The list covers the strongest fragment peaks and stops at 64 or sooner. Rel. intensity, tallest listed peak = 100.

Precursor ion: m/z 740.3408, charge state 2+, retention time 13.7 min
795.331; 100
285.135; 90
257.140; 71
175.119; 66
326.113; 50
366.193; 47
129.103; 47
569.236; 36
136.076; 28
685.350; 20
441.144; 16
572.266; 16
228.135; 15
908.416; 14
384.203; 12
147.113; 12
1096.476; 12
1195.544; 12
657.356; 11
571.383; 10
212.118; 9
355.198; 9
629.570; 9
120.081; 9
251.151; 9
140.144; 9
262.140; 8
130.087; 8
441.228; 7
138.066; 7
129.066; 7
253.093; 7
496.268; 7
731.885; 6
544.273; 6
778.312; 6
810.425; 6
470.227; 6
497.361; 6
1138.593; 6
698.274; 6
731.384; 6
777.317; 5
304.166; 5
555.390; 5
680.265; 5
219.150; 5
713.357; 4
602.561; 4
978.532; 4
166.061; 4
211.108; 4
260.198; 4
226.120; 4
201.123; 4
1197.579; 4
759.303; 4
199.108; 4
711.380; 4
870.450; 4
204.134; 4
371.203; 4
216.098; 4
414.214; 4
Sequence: HFVGMLPEKDC(+47.98)R
P(correct): 90%
Modifications: trioxidation on C11
Share of listed intensity explained: 68%
Neutral mass: 1478.667 Da
Residues the ladder does not order: H1-F2
Annotation:
Imm-F	120.081
y1	175.119
a2	257.140
b2	285.135
int. FVG	304.166
y2	326.113
int. PEK	355.198
b3-H2O	366.193
b3	384.203
y3	441.144
b4	441.228
int. PEKD	470.227
a5	544.273
y4	569.236
b5	572.266
a6	657.356
y5-H2O	680.265
b6	685.350
y5	698.274
y6-H2O	777.317
y6-NH3	778.312
y6	795.331
y7	908.416
y9	1096.476
y10	1195.544

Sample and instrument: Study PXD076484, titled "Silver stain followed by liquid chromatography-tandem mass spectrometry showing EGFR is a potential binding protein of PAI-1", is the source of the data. Taxon: Homo sapiens. The study sought proteins binding plasminogen activator inhibitor-1 (PAI-1, SERPINE1) in human pancreatic ductal adenocarcinoma cells. Flag-tagged PAI-1 was immunoprecipitated from Panc-1 cells, separated by gel with silver staining, and analysed by LC-MS/MS; EGFR emerged as a candidate binding partner. Experimental condition: strain: Panc-1; material: pancreatic ductal adenocarcinoma cells; treatment: pull-down with bait Flag-PAI-1; extract: anti-Flag immunoprecipitate. Protein cleavage by trypsin. Spectra were recorded on Q Exactive Plus using HCD fragmentation.